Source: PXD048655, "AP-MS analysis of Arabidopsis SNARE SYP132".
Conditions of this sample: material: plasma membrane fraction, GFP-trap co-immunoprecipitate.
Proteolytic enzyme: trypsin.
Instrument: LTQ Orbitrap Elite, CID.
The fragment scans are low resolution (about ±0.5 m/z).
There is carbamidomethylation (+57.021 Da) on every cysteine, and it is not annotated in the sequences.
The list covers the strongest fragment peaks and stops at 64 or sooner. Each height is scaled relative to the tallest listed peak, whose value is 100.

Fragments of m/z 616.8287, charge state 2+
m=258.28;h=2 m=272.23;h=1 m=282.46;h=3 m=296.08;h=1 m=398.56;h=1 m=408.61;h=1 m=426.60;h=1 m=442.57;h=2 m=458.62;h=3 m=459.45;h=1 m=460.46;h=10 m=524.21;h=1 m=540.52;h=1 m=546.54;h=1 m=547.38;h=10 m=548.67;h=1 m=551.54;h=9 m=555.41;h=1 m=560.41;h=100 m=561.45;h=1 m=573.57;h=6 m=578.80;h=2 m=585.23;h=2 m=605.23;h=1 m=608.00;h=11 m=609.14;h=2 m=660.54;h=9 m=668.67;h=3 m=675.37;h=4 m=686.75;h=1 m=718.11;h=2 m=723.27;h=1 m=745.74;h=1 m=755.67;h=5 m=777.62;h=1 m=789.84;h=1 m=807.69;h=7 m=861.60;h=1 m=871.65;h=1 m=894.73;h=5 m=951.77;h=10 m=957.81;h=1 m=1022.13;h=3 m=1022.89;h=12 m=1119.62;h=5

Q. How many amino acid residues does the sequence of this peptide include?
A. It has 12 residues.

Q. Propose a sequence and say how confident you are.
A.
- IPAGSFLSPSEK [very high, 99%]

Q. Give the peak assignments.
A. 460.46: y4; 547.38: y5; 660.54: y6; 807.69: y7; 894.73: y8; 951.77: y9; 1022.89: y10; 560.41: y11++; 282.46: b3; 573.57: b6; 442.57: y4-H2O; 551.54: y11-H2O++; 668.67: b7-H2O; 755.67: b8-H2O; 608.00: precursor-H2O++

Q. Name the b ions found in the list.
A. b3 and b6.